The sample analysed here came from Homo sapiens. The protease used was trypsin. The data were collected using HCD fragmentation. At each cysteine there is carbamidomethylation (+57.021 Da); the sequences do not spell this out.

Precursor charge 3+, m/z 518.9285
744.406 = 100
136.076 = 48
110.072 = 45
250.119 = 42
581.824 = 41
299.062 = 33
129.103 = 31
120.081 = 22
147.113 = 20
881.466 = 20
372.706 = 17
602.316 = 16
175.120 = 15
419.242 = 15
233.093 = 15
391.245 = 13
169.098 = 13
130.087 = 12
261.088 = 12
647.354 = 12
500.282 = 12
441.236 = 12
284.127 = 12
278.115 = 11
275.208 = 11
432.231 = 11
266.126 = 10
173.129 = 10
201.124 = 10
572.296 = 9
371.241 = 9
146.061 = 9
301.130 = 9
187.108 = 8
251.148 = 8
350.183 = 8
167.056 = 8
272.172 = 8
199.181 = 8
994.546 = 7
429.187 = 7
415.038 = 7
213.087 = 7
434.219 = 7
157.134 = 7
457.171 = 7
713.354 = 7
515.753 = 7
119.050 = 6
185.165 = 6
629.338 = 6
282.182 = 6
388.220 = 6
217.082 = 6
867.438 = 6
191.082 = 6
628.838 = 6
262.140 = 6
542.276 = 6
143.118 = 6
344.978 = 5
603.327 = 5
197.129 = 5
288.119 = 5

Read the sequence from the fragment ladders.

Precursor m/z 518.9285 at 3+ works out to 1553.764 Da neutral mass.

The y series is read from the C-terminus and starts from water plus a proton (19.018):
y1 175.120: +156.102 = R
y2 272.172: +97.052 = P
y3 371.241: +99.069 = V
y4 500.282: +129.041 = E
y5 647.354: +147.072 = F
y6 744.406: +97.052 = P
y7 881.466: +137.060 = H
y8 994.546: +113.080 = L/I
MH+ minus the last y ion: 560.22 = an open gap

The steps fix {560.22}LHPFEVPR, where a mass stands for residues that they leave open. Read L as L or I.

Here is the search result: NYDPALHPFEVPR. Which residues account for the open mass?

The gap of 560.22 is NYDPA, calculated 560.223.
Calculated mass 1553.763 Da; observed 1553.764 Da.

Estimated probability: 99%
Assignments: 175.12 = y1; 272.17 = y2; 371.24 = y3; 500.28 = y4; 647.35 = y5; 744.41 = y6; 372.71 = y6(2+); 881.47 = y7; 441.24 = y7(2+); 994.55 = y8; 581.82 = y10(2+); 388.22 = y10(3+); 278.12 = b2; 629.34 = y5-H2O; 432.23 = y7-H2O(2+); 261.09 = b2-NH3; 250.12 = a2; 169.10 = internal PA; 197.13 = internal VP; 213.09 = internal DP; 282.18 = internal PAL; 284.13 = internal DPA; 419.24 = internal PALH; 110.07 = imm H; 120.08 = imm F; 136.08 = imm Y